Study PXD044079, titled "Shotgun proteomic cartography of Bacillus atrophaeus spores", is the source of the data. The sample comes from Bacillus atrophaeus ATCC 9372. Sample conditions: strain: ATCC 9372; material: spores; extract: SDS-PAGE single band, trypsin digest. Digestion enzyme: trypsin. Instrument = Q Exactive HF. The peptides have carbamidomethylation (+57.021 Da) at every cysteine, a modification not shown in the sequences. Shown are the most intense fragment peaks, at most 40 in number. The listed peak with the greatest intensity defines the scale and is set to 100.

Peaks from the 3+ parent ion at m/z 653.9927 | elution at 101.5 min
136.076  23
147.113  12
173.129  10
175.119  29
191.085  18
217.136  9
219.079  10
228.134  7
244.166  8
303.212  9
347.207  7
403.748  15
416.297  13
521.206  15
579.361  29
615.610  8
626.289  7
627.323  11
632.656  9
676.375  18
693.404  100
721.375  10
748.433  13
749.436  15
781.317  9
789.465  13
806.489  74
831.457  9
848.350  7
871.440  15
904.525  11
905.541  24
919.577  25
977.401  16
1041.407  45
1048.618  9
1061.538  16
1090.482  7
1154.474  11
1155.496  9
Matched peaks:
  136.076 Y immonium
  175.119 y1
  191.085 a2
  219.079 b2
  228.134 internal-LN
  303.212 y2
  347.207 y5^2
  403.748 y6^2
  416.297 y3
  521.206 b9^2
  579.361 y4
  632.656 p-CH4SO^3
  676.375 y5-NH3
  693.404 y5
  721.375 y11^2
  781.317 b7
  789.465 y6-NH3
  806.489 y6
  871.440 y14^2
  919.577 y7
  977.401 b9-CH4SO
  1041.407 b9
  1048.618 y8
  1090.482 b10-CH4SO
  1154.474 b10
Best match: M(ox)AGDKFDMEILNYIKR, probability 99%
Chemical formula: C86H138N22O26S2; Monoisotopic mass: 1958.9594 Da; Intensity explained: 76%; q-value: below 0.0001; Protein: Cell shape-determining protein MreB (mreB, A0ABN3ZDS0)